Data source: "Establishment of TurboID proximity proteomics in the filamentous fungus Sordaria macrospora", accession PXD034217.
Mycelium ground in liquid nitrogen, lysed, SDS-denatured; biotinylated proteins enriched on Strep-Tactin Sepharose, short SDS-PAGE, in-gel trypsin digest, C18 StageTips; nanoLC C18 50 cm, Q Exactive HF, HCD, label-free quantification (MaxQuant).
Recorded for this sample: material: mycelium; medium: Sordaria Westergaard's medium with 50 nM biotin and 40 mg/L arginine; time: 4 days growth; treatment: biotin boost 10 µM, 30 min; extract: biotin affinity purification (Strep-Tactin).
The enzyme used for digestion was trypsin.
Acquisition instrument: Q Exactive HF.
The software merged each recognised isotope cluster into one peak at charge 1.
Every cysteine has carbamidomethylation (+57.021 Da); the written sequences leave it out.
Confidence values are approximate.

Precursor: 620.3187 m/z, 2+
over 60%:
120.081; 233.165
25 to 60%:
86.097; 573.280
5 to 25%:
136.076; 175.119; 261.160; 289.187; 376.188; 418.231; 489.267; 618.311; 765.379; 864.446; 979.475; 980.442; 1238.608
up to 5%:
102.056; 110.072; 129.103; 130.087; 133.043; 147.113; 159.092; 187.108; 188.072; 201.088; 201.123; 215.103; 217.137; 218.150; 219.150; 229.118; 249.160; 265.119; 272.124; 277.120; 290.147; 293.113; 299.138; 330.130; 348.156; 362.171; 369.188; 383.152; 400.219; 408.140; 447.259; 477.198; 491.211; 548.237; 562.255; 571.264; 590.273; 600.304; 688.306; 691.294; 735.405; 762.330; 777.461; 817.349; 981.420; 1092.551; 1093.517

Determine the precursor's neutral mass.
(m/z − 1.00728) × 2 = 1238.623 Da.

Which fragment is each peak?
147.11 (y1) | 218.15 (y2) | 289.19 (y3) | 418.23 (y4) | 489.27 (y5) | 618.31 (y6) | 765.38 (y7) | 864.45 (y8) | 979.48 (y9) | 1092.55 (y10) | 261.16 (b2) | 376.19 (b3) | 1093.52 (b10) | 129.10 (y1-H2O) | 130.09 (y1-NH3) | 201.12 (y2-NH3) | 400.22 (y4-H2O) | 600.30 (y6-H2O) | 233.17 (a2) | 187.11 (int DV-CO) | 201.09 (int EA) | 215.10 (int DV) | 229.12 (int ID) | 272.12 (int AEA) | 277.12 (int FE) | 330.13 (int EAE) | 348.16 (int FEA) | 362.17 (int DVF) | 477.20 (int FEAE) | 491.21 (int DVFE) | 86.10 (immonium L/I) | 102.06 (immonium E) | 120.08 (immonium F)

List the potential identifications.
FIDVFEAEAAK, 0.99